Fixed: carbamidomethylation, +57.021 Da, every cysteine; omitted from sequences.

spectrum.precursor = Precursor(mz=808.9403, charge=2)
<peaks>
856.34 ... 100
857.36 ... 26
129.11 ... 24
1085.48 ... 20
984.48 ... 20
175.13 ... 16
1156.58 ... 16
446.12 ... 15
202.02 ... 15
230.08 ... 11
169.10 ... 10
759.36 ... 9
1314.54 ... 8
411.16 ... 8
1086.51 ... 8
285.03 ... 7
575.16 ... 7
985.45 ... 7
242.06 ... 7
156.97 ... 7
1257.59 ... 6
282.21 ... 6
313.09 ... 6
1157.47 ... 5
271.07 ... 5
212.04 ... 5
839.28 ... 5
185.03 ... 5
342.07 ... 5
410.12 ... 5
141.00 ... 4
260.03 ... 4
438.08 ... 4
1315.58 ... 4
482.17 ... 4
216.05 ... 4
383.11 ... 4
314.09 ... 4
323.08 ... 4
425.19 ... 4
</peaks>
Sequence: SNTGTATKPAIEASLR
Conf.: 0.99
Competing matches: -
PTMs: none
Calculated monoisotopic mass: 1615.8529 Da
Error: +8.1 ppm
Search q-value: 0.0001
Observed mass: 1615.866 Da
Order not fixed by the main ion series: S1-N2, A10-I11, A13-L15
Identified fragments:
- 175.13: y1
- 446.12: y4
- 575.16: y5
- 759.36: y7
- 856.34: y8
- 984.48: y9
- 1085.48: y10
- 1156.58: y11
- 1257.59: y12
- 1314.54: y13
- 202.02: b2
- 156.97: y1-H2O
- 271.07: y2-NH3
- 839.28: y8-NH3
- 185.03: b2-NH3
- 285.03: b3-H2O
- 342.07: b4-H2O
- 857.36: y8 iso1
- 985.45: y9 iso1
- 1086.51: y10 iso1
- 1157.47: y11 iso1
- 1315.58: y13 iso1

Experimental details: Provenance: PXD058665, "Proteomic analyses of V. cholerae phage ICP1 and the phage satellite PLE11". Organisms in this study: Vibrio cholerae O1 biovar El Tor str. N16961 and Vibrio phage ICP1_2006_E. Experimental condition: strain: ICP1_2006_Dha_E deltaCRISPR deltacas2-3; material: purified ICP1 virions; genotype: PLE-negative host; treatment: infection with ICP1_2006_Dha_E deltaCRISPR deltacas2-3 at MOI 2.5. Enzymatic digestion was performed using trypsin. Spectra from Orbitrap Fusion Lumos, fragmentation method HCD. Fragments were measured at unit resolution, so match them within 0.5 m/z.